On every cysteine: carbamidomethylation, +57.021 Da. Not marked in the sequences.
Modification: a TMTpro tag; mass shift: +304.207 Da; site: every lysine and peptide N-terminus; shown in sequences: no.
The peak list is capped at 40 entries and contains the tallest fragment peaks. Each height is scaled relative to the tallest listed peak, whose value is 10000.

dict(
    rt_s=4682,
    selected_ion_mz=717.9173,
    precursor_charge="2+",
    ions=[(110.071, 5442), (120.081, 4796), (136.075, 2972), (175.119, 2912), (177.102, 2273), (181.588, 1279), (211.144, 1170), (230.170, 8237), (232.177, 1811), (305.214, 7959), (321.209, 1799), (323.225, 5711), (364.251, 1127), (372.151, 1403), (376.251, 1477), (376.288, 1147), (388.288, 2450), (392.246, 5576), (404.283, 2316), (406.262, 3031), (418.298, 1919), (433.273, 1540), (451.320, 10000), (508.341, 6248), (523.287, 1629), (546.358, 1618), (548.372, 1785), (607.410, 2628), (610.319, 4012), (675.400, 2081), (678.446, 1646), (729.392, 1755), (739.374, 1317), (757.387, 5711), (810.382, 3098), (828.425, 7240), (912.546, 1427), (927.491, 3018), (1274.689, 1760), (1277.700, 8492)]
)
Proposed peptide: SMSFAVGK
How sure: 99%
Molecular formula: C52[13C]14H109N11[15N]4O17S
Theoretical neutral mass: 1433.8198 Da
Mass error: +0.2 ppm
Precursor neutral mass: 1433.820 Da
Assigned peaks:
120.081: imm. F
305.214: tag ion
364.251: a1
392.246: b1
451.320: y1
508.341: y2
523.287: b2
607.410: y3
610.319: b3
678.446: y4
729.392: a4
739.374: b4-H2O
757.387: b4
828.425: b5
912.546: y6
927.491: b6

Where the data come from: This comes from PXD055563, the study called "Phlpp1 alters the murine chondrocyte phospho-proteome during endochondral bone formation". Biological source: Mus musculus. Conditions of this sample: material: chondrocytes; extract: total protein (unenriched); fraction: 06. The digestion used trypsin. The instrument was Orbitrap Fusion Lumos.